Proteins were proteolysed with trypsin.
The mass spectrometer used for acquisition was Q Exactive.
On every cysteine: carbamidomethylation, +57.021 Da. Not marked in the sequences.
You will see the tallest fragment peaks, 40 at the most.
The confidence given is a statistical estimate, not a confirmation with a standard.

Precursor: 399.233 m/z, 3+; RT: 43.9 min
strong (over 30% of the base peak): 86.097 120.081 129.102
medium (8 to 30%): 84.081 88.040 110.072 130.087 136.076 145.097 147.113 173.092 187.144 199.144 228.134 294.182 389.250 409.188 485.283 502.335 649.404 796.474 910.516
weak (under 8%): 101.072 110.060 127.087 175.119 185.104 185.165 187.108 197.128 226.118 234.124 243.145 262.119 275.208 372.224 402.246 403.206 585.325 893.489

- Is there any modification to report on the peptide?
  No modifications to list.

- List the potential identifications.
  ATINFFINKK - 0.99

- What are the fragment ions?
  Imm-K-NH3: 84.081
Imm-L/I: 86.097
Imm-F: 120.081
y1-H2O: 129.102
y1-NH3: 130.087
a2: 145.097
y1: 147.113
b2: 173.092
internal IN: 228.134
internal NF-CO: 234.124
internal NK: 243.145
internal NF: 262.119
y2: 275.208
y3-NH3: 372.224
y3: 389.250
internal NFF: 409.188
y4: 502.335
y5: 649.404
y6: 796.474
y7-NH3: 893.489
y7: 910.516

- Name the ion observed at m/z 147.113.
  m/z 147.113: y1, the last residue (K), charge 1+.

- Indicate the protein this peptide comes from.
  Uncharacterized protein (FUT82_09000, A0A0B7GVG6, Treponema phagedenis), residues 221 to 230.

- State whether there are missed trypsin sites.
  1: after K9.

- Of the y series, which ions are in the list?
  y1, y2, y3, y4, y5, y6 and y7.